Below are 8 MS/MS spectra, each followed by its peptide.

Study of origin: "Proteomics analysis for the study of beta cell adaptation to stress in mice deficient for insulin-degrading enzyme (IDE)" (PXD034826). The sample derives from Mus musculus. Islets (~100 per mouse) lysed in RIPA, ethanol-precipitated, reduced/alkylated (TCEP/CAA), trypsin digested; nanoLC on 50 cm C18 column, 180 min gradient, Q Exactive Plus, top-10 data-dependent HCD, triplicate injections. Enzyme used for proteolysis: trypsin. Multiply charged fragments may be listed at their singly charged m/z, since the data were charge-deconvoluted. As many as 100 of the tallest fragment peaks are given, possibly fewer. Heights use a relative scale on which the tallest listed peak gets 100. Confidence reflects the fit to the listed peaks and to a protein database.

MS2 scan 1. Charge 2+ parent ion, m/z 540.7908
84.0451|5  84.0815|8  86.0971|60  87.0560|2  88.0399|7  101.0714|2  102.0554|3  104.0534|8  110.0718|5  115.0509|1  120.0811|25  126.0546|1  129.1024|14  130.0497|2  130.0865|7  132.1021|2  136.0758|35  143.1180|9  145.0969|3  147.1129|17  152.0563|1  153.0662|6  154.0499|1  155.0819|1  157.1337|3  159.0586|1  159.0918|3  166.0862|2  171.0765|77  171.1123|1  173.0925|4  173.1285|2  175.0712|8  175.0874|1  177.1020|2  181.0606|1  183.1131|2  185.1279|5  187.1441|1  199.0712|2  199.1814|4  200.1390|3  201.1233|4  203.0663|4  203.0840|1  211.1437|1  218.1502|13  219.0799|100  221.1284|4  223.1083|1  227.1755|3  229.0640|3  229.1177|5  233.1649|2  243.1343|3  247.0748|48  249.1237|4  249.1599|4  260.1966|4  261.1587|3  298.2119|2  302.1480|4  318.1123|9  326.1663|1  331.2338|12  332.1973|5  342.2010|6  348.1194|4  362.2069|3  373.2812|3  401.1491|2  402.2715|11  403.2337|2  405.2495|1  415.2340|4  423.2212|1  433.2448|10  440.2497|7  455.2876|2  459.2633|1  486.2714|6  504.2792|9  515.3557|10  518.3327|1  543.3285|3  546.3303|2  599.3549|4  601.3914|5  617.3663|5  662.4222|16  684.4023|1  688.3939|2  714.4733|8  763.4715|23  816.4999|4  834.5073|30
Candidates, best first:
* DMATFLALAK - 0.99
Monoisotopic mass: 1079.5685 Da
Precursor mass error: -1.4 ppm
Matched intensity: 63%
Backbone bonds with an ion: 8 of 9
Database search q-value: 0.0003
Peak identities:
219.08 → a2
86.10 → imm L/I
247.07 → b2
834.51 → y8
120.08 → imm F
763.47 → y7
147.11 → y1
662.42 → y6
129.10 → y1-H2O
218.15 → y2
331.23 → y3
402.27 → y4
515.36 → y5
433.24 → internal-ATFL
318.11 → b3
104.05 → imm M
84.08 → imm K-NH3
130.09 → y1-NH3
88.04 → a1
332.20 → internal-FLA
185.13 → internal-LA
816.50 → y8-H2O
249.12 → internal-TF
173.09 → internal-AT
221.13 → internal-TF-CO
201.12 → y2-NH3
261.16 → internal-FL
362.21 → internal-TFL
157.13 → internal-LA-CO
145.10 → internal-AT-CO
200.14 → y2-H2O
229.06 → b2-H2O
298.21 → internal-LAL
401.15 → b4-H2O
233.16 → internal-FL-CO
155.08 → internal-AT-H2O
203.08 → internal-MA

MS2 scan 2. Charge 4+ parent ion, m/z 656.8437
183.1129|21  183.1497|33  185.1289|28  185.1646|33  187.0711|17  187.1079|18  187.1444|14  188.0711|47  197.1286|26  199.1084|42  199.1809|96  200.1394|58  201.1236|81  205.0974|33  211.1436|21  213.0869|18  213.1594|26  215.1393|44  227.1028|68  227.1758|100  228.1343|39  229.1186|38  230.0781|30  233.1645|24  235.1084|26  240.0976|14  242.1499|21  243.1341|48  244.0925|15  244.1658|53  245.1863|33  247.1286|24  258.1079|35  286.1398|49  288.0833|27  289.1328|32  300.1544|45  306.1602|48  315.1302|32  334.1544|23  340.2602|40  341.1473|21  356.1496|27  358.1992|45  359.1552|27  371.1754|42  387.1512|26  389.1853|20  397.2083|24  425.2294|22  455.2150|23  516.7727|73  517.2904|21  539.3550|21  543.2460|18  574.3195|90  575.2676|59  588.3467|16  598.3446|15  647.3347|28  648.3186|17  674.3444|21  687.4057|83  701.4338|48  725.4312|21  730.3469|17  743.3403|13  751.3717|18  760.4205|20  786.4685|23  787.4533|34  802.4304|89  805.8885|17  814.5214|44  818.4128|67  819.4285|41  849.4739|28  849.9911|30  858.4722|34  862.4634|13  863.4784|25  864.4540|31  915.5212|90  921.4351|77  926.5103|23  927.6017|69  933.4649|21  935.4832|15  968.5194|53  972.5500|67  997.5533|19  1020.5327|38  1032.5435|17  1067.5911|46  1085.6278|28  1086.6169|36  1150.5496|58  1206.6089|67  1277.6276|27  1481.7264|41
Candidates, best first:
* WFSQGSRPFIFQEVIDLGGEAIK - 0.90
Monoisotopic mass: 2623.3435 Da
Precursor mass error: +0.8 ppm
Matched intensity: 16%
Backbone bonds with an ion: 9 of 22
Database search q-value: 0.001
Peak identities:
915.52 → y9
574.32 → y6
802.43 → y8
687.41 → y7
1206.61 → b10
306.16 → a2
1481.73 → b12
334.15 → b2
517.29 → y5
997.55 → y10-NH3
805.89 → b13²⁺

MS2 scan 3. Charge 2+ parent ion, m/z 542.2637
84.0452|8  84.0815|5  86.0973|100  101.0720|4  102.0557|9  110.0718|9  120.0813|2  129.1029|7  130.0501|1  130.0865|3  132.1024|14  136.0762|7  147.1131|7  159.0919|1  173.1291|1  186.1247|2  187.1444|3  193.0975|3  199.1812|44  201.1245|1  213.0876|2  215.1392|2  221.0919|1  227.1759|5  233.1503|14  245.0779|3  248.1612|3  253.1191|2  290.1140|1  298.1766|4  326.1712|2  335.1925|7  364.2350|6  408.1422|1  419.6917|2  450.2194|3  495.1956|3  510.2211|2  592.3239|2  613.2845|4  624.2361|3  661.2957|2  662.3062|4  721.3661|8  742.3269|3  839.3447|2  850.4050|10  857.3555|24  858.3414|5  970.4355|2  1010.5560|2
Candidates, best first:
* LIDEYDSTK - 0.99
Monoisotopic mass: 1082.5132 Da
Precursor mass error: -0.3 ppm
Matched intensity: 67%
Backbone bonds with an ion: 8 of 8
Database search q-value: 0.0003
Peak identities:
86.10 → imm L/I
199.18 → a2
857.36 → y7
102.06 → imm E
84.05 → imm E-H2O
335.19 → y3
136.08 → imm Y
147.11 → y1
129.10 → y1-H2O
84.08 → imm K-NH3
227.18 → b2
613.28 → y5
245.08 → internal-DE
742.33 → y6
248.16 → y2
130.09 → y1-NH3
450.22 → y4
839.34 → y7-H2O
970.44 → y8
408.14 → internal-DEY

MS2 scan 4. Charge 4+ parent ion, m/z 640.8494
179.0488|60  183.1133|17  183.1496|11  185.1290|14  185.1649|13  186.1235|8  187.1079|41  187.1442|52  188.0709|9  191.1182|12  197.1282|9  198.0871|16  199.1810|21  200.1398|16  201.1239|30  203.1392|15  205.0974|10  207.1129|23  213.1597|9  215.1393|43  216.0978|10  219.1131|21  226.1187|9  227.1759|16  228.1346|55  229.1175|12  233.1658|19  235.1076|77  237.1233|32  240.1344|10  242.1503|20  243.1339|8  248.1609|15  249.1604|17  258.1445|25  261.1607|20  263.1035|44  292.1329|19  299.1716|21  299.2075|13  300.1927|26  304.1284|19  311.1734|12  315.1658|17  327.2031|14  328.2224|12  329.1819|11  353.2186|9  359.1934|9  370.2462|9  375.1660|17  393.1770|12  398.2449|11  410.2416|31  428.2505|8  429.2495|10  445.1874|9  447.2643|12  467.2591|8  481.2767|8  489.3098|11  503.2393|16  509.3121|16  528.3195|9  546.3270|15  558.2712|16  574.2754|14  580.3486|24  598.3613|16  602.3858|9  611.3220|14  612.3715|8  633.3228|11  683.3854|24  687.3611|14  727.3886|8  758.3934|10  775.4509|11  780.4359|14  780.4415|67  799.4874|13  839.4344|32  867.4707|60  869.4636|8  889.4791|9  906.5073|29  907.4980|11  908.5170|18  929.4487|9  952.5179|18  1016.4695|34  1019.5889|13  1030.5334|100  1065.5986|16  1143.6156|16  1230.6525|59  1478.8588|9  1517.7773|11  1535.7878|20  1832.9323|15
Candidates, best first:
* VGAVASLIQSVASFSIYSPHTGIQK - 0.99
Monoisotopic mass: 2559.3697 Da
Precursor mass error: -0.5 ppm
Matched intensity: 33%
Backbone bonds with an ion: 12 of 24
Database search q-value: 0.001
Peak identities:
1030.53 → y9
867.47 → y8
1230.65 → y11
228.13 → b3
258.14 → y2-NH3
683.39 → y6
580.35 → b7-H2O
299.17 → internal-GIQ
1535.79 → y14
242.15 → internal-AVA
908.52 → b10-H2O
315.17 → internal-QSV
598.36 → b7
200.14 → a3
1143.62 → y10
546.33 → y5
1832.93 → y17-NH3
327.20 → b4
780.44 → y7
299.21 → a4
393.18 → internal-ASFS
311.17 → internal-IQS-H2O
1517.78 → y14-H2O
329.18 → internal-IQS
398.24 → b5
528.32 → y5-H2O
370.25 → y3-H2O
467.26 → b6-H2O
428.25 → y4-NH3

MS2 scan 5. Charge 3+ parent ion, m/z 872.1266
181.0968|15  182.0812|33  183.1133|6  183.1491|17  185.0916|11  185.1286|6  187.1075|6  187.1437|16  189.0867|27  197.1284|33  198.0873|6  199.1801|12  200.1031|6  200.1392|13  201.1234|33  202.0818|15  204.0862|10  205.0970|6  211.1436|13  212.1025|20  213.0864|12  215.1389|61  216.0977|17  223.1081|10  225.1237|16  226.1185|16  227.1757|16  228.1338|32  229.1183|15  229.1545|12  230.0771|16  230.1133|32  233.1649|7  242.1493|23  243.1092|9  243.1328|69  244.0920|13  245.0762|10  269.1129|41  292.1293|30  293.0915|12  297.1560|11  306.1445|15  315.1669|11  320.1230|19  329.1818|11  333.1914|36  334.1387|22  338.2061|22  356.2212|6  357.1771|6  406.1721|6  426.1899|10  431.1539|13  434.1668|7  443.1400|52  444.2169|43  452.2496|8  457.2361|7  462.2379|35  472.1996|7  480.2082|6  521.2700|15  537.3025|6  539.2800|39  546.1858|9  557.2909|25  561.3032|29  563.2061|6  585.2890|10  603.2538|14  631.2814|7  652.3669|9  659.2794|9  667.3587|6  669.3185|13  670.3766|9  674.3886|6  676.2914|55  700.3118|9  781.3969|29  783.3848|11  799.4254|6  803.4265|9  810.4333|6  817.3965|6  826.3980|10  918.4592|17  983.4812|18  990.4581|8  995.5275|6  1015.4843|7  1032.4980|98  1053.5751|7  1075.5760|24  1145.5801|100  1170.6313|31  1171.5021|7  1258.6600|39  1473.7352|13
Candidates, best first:
* ELLNSIELTQNTLINDELVEWK - 0.99
Monoisotopic mass: 2613.3538 Da
Precursor mass error: +1.6 ppm
Matched intensity: 56%
Backbone bonds with an ion: 15 of 21
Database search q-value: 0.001
Peak identities:
1145.58 → y9
1032.50 → y8
243.13 → b2
215.14 → a2
444.22 → y3-H2O
1258.66 → y10
539.28 → b5-H2O
333.19 → y2
462.24 → y3
201.12 → internal-SI
230.11 → internal-TQ
228.13 → internal-LN
781.40 → b7-H2O
561.30 → y4
557.29 → b5
338.21 → b3-H2O
212.10 → internal-TQ-H2O
918.46 → y7
216.10 → internal-NT
230.08 → internal-ND
227.18 → internal-LL
225.12 → b2-H2O
229.12 → internal-VE
202.08 → internal-NS
200.14 → internal-LN-CO
1473.74 → y12
199.18 → internal-LL-CO
297.16 → internal-LNS-H2O
329.18 → y5-NH3²⁺
315.17 → internal-LNS
245.08 → internal-DE
223.11 → y3-NH3²⁺
670.38 → b6
803.43 → y6
652.37 → b6-H2O
243.11 → internal-QN
452.25 → b4-H2O
1015.48 → y8-NH3
457.24 → internal-LTQN
472.20 → internal-INDE
674.39 → y5
356.22 → b3
198.09 → internal-NT-H2O
183.11 → internal-SI-H2O
799.43 → b7
995.53 → b9-H2O

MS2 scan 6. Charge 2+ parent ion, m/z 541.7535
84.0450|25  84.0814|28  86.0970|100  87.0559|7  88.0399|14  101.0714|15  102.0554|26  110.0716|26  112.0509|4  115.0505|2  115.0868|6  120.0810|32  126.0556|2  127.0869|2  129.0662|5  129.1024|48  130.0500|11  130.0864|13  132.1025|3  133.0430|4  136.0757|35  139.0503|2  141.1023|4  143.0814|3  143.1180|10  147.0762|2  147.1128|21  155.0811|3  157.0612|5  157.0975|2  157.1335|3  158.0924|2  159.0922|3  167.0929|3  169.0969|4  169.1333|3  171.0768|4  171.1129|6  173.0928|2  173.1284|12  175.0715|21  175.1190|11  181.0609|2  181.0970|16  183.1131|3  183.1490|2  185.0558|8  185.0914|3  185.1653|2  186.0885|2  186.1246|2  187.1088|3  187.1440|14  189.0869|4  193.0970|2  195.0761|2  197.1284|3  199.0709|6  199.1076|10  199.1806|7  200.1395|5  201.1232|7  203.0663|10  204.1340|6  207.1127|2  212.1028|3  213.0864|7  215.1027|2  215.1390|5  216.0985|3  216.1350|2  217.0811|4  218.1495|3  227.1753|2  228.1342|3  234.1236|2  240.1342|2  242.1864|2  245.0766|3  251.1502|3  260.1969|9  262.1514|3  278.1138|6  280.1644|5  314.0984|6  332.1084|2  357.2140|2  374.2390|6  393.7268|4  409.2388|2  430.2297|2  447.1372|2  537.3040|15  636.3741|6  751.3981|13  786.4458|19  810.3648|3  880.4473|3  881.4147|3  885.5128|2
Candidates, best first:
* DSEDVYNLK - 0.99
Monoisotopic mass: 1081.4928 Da
Precursor mass error: -0.3 ppm
Matched intensity: 52%
Backbone bonds with an ion: 7 of 8
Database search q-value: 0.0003
Peak identities:
86.10 → imm L/I
129.10 → y1-H2O
136.08 → imm Y
84.08 → imm K-NH3
102.06 → imm E
84.05 → imm E-H2O
147.11 → y1
175.07 → a2
537.30 → y4
88.04 → a1
130.09 → y1-NH3
751.40 → y6
203.07 → b2
260.20 → y2
185.06 → b2-H2O
87.06 → imm N
314.10 → b3-H2O
374.24 → y3
636.37 → y5
880.45 → y7
357.21 → y3-NH3
447.14 → b4
242.19 → y2-H2O
332.11 → b3

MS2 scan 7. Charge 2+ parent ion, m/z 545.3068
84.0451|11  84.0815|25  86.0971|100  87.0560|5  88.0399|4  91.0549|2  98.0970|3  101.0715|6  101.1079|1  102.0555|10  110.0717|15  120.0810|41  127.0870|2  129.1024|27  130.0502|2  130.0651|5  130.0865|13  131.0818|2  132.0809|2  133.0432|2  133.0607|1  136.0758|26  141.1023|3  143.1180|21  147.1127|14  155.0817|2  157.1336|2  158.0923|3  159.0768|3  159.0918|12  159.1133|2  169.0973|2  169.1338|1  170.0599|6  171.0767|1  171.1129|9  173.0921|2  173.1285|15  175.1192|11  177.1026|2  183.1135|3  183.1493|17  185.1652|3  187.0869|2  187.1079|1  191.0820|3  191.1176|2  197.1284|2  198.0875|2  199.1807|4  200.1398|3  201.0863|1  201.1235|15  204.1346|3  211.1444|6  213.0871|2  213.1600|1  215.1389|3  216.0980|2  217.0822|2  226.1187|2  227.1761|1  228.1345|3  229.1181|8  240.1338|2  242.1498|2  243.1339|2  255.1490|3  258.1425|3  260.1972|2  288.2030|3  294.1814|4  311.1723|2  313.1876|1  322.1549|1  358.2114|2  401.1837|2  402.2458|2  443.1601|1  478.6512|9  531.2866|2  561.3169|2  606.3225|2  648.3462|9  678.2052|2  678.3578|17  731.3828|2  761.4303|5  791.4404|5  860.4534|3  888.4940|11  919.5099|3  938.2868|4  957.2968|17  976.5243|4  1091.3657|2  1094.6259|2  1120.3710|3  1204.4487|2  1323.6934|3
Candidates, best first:
* LGSALSWSIR - 0.99
Monoisotopic mass: 1088.5978 Da
Precursor mass error: +1.1 ppm
Matched intensity: 29%
Backbone bonds with an ion: 8 of 9
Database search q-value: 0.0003
Peak identities:
86.10 → imm L/I
143.12 → a2
159.09 → imm W
175.12 → y1
648.35 → y5
171.11 → b2
761.43 → y6
976.52 → y9
288.20 → y2
258.14 → b3
158.09 → y1-NH3
240.13 → b3-H2O
311.17 → b4-H2O
198.09 → internal-GSA-H2O
216.10 → internal-GSA
561.32 → y4
358.21 → y3-NH3

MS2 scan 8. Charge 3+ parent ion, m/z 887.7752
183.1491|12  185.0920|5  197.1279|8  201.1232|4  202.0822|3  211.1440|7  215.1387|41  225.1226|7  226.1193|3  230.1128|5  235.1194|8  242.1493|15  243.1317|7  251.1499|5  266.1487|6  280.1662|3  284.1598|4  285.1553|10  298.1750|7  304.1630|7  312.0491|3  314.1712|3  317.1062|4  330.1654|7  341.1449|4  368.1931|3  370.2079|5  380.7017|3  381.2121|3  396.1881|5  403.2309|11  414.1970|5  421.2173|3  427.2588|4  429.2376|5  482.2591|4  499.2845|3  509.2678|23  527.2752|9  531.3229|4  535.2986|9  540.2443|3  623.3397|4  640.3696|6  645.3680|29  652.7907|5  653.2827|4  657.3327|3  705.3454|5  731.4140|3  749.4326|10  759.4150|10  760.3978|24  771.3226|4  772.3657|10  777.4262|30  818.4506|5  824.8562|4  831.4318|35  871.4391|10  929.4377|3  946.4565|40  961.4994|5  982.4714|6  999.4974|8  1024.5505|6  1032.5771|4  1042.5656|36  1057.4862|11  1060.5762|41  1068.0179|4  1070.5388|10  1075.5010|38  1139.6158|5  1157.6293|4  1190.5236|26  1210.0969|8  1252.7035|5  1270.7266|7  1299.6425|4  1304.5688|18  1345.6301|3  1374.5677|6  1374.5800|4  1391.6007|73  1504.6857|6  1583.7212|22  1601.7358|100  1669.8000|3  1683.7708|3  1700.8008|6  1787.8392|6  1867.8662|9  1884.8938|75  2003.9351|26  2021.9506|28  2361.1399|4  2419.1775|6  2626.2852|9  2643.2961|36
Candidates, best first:
* EIGNLLHPSVPISNDEDADNKVER - 0.99
Monoisotopic mass: 2660.3042 Da
Precursor mass error: -0.2 ppm
Matched intensity: 82%
Backbone bonds with an ion: 20 of 23
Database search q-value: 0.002
Peak identities:
1601.74 → y14
1884.89 → y17
1391.60 → y12
1060.58 → b10
215.14 → a2
946.46 → y8
1075.50 → y9
1042.57 → b10-H2O
831.43 → y7
777.43 → b7
645.37 → y5
2021.95 → y18
1190.52 → y10
2003.94 → y18-H2O
760.40 → y6
509.27 → b5-H2O
1583.72 → y14-H2O
1304.57 → y11
183.15 → internal-PI-CO
1057.49 → y9-H2O
403.23 → y3
749.43 → a7
759.42 → b7-H2O
285.16 → internal-IGN
1867.87 → y17-NH3
527.28 → b5
235.12 → internal-HP
1210.10 → y22²⁺
197.13 → internal-VP
225.12 → b2-H2O
304.16 → y2
298.18 → internal-PIS
211.14 → internal-PI
243.13 → b2
1270.73 → b12
1787.84 → y16
1504.69 → y13
1700.80 → y15
2419.18 → y22
640.37 → b6
266.15 → internal-PSV-H2O
414.20 → b4
652.79 → y11²⁺
251.15 → internal-LH
185.09 → internal-PS
1139.62 → b11-H2O
396.19 → b4-H2O
961.50 → b9
1252.70 → b12-H2O
1157.63 → b11
623.34 → b6-NH3
531.32 → y4
201.12 → internal-IS
1374.58 → y12-NH3
317.11 → internal-SND
1068.02 → y19²⁺
1032.58 → a10
284.16 → internal-PSV
421.22 → internal-HPSV
1683.77 → y15-NH3
280.17 → internal-PIS-H2O
499.28 → a5
929.44 → y8-NH3
202.08 → internal-SN
381.21 → internal-PSVP
380.70 → y6²⁺